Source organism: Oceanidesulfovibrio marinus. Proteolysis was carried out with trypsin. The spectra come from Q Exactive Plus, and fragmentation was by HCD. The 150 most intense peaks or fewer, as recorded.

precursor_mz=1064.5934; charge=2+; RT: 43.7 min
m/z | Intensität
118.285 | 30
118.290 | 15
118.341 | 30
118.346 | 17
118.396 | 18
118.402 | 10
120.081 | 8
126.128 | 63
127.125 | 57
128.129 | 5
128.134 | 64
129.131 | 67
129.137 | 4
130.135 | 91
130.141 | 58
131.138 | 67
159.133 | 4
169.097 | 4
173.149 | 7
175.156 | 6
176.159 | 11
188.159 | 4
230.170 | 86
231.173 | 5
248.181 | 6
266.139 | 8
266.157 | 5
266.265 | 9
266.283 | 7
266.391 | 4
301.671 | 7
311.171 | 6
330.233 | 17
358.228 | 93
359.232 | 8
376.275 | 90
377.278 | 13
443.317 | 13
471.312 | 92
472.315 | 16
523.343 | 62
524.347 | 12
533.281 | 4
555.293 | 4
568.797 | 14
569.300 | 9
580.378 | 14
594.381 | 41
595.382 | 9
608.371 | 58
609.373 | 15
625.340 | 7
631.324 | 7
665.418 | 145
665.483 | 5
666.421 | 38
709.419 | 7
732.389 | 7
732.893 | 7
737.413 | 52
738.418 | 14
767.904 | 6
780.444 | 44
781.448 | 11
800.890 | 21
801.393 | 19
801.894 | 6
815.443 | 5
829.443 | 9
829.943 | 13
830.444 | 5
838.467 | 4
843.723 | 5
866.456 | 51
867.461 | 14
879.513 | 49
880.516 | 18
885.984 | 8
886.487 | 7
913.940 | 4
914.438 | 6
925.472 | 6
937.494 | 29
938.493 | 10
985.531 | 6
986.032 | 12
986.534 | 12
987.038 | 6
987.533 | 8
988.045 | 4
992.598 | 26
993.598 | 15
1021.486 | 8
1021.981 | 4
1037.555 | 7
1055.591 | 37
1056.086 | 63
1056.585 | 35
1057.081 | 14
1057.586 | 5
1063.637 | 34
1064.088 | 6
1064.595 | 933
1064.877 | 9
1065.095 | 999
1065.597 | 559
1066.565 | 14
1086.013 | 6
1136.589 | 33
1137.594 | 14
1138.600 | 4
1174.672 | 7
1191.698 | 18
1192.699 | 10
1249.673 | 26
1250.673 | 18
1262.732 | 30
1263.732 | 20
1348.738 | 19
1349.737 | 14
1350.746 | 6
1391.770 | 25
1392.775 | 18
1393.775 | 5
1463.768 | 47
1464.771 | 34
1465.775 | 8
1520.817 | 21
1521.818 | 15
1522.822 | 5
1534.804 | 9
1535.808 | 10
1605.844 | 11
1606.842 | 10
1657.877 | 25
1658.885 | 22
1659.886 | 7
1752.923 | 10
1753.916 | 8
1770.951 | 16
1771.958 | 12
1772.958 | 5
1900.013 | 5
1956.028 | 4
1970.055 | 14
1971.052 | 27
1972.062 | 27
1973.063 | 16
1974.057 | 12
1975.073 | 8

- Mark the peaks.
  120.08 → imm F
126.13 → reporter
127.13 → reporter
128.13 → reporter
128.13 → reporter
129.13 → reporter
129.14 → reporter
130.14 → reporter
130.14 → reporter
131.14 → reporter
230.17 → tag ion
231.17 → tag ion iso1
330.23 → a1+
358.23 → b1+
359.23 → b1+ iso1
376.28 → y1+
377.28 → y1+ iso1
443.32 → a2+
471.31 → b2+
472.32 → b2+ iso1
523.34 → y2+
524.35 → y2+ iso1
533.28 → b7++
568.80 → b8++
569.30 → b8++ iso1
580.38 → a3+
594.38 → y3+
595.38 → y3+ iso1
608.37 → b3+
609.37 → b3+ iso1
625.34 → b9++
665.42 → y4+
666.42 → y4+ iso1
709.42 → a4+
732.39 → b11++
732.89 → b11++ iso1
737.41 → b4+
738.42 → b4+ iso1
767.90 → b12++
780.44 → y5+
781.45 → y5+ iso1
829.44 → y13++
829.94 → y13++ iso1
830.44 → y13++ iso2
838.47 → a5+
866.46 → b5+
867.46 → b5+ iso1
879.51 → y6+
880.52 → y6+ iso1
885.98 → y14++
886.49 → y14++ iso1
937.49 → b6+
938.49 → b6+ iso1
992.60 → y7+
993.60 → y7+ iso1
1055.59 → precursor-H2O++
1056.09 → precursor-NH3++
1056.59 → precursor-NH3++ iso1
1057.08 → precursor-NH3++ iso2
1057.59 → precursor-NH3++ iso3
1064.60 → precursor++
1065.10 → precursor++ iso1
1065.60 → precursor++ iso2
1136.59 → b8+
1137.59 → b8+ iso1
1138.60 → b8+ iso2
1174.67 → y9-NH3+
1191.70 → y9+
1192.70 → y9+ iso1
1249.67 → b9+
1250.67 → b9+ iso1
1262.73 → y10+
1263.73 → y10+ iso1
1348.74 → b10+
1349.74 → b10+ iso1
1350.75 → b10+ iso2
1391.77 → y11+
1392.78 → y11+ iso1
1393.78 → y11+ iso2
1463.77 → b11+
1464.77 → b11+ iso1
1465.78 → b11+ iso2
1520.82 → y12+
1521.82 → y12+ iso1
1522.82 → y12+ iso2
1534.80 → b12+
1535.81 → b12+ iso1
1605.84 → b13+
1606.84 → b13+ iso1
1657.88 → y13+
1658.89 → y13+ iso1
1659.89 → y13+ iso2
1752.92 → b14+
1753.92 → b14+ iso1
1770.95 → y14+
1771.96 → y14+ iso1
1772.96 → y14+ iso2

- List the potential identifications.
  (tmt)-QLHEEAQAIVDAAFK(tmt) [0.99]

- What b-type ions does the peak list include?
  b1, b2, b3, b4, b5, b6, b7, b8, b9, b10, b11, b12, b13 and b14.